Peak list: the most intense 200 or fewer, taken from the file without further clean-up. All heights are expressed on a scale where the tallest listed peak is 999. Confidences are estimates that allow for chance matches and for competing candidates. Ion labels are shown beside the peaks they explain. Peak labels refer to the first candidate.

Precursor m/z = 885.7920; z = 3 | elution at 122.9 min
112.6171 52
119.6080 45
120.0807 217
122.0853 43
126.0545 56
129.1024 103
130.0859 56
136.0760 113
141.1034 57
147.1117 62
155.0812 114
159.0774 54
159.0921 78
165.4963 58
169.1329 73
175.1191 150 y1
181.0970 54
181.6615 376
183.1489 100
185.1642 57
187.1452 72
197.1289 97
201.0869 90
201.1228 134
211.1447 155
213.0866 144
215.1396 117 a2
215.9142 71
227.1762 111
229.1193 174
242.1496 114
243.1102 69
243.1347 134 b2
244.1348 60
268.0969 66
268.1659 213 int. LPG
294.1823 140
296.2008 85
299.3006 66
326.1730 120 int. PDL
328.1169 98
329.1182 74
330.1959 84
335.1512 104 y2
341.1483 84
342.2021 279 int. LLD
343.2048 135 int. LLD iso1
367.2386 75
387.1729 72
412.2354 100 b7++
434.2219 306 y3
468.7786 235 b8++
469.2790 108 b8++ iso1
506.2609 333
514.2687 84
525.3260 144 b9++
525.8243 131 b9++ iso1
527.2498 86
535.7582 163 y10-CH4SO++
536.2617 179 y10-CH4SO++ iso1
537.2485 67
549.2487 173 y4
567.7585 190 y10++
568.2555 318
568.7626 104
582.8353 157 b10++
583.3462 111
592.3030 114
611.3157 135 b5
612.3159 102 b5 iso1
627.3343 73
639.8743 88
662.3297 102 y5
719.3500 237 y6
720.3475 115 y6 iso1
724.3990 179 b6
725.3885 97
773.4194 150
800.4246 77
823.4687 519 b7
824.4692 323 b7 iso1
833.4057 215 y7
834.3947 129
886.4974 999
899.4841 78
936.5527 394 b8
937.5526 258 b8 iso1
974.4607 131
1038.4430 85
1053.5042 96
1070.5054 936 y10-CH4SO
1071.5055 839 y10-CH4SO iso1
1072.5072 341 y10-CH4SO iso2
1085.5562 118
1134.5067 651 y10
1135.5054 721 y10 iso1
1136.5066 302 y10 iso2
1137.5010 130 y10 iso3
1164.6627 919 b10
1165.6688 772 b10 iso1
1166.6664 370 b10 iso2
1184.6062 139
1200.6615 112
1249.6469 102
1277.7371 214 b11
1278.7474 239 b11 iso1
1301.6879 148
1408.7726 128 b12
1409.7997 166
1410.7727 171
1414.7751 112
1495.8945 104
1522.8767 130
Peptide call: ELRPDLVLLDLMLPGM(ox)NGIDVC(cam)R
How sure: high, 98%
Mods: oxidation on M16 and carbamidomethylation on C22; Calculated mass: 2654.3594 Da; Explained intensity: 59%; Protein's organism: Mycobacterium tuberculosis; Observed mass: 2654.354 Da; Stretches of unproven order: E1-L2, R3-D5, P14-M16

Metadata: The sample is from Mycobacterium tuberculosis H37Rv. Digestion protease: trypsin. Which instrument? Orbitrap Eclipse.